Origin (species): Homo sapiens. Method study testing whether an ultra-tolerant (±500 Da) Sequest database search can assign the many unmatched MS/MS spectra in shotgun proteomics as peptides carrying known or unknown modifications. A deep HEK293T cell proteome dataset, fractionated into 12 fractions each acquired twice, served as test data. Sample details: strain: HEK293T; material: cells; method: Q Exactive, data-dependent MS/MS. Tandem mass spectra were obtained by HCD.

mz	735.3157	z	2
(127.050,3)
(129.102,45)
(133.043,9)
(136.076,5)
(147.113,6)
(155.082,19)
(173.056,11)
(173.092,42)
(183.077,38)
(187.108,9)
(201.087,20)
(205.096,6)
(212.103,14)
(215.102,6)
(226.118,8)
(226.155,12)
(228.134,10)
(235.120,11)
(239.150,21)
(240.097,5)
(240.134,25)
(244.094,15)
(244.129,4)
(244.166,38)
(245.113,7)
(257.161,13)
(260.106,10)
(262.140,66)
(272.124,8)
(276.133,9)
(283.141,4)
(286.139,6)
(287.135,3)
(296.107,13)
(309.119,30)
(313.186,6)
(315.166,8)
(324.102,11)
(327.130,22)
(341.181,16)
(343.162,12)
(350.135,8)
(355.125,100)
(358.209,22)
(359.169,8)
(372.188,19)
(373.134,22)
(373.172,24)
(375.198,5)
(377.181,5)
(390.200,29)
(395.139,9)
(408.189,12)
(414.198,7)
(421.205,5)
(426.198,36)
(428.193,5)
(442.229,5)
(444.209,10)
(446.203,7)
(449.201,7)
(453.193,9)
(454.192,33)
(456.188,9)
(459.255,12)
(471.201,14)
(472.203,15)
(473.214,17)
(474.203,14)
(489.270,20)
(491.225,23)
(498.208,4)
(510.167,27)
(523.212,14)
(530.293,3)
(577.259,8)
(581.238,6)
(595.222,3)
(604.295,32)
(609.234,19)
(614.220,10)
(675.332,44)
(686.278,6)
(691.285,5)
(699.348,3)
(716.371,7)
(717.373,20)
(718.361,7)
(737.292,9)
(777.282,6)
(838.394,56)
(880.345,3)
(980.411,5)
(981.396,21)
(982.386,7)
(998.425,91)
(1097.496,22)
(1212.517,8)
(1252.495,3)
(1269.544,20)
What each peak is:
* 133.043 = imm. C(cam)
* 136.076 = imm. Y
* 173.056 = int(GD)
* 173.092 = a(2)
* 183.077 = b(2)-H2O
* 187.108 = int(DV-CO)
* 201.087 = b(2)
* 215.102 = int(DV)
* 228.134 = int(VQ)
* 240.097 = b(3)-H2O
* 244.094 = int(AGD)
* 244.129 = y(2)-H2O
* 245.113 = y(2)-NH3
* 257.161 = int(QK)
* 260.106 = int(VC(+57.02))
* 262.140 = y(2)
* 272.124 = int(GDV)
* 286.139 = int(ADV)
* 296.107 = int(C(+57.02)Y-CO)
* 324.102 = int(C(+57.02)Y)
* 343.162 = int(DVQ)
* 350.135 = int(YAD)
* 355.125 = b(4)-H2O
* 372.188 = y(3)-H2O
* 373.134 = b(4)
* 373.172 = y(3)-NH3
* 390.200 = y(3)
* 395.139 = int(C(+57.02)YA)
* 414.198 = int(ADVQ)
* 444.209 = a(5)
* 449.201 = int(YADV)
* 454.192 = b(5)-H2O
* 472.203 = b(5)
* 489.270 = y(4)
* 510.167 = int(C(+57.02)YAD)
* 604.295 = y(5)
* 614.220 = b(6)-H2O
* 675.332 = y(6)
* 777.282 = b(7)-H2O
* 838.394 = y(7)
* 980.411 = y(8)-H2O
* 981.396 = y(8)-NH3
* 998.425 = y(8)
* 1097.496 = y(9)
* 1212.517 = y(10)
* 1269.544 = y(11)
Top candidate: EAGDVC(+57.02)YADVQKD
Estimated confidence: confident
Could also be: none
Elemental formula: C60H92N16O25S; Monoisotopic mass: 1468.6140 Da; Precursor error: +1.9 ppm; Share of listed intensity explained: 60%; Bond coverage: 10 of 12; Measured neutral mass: 1468.617 Da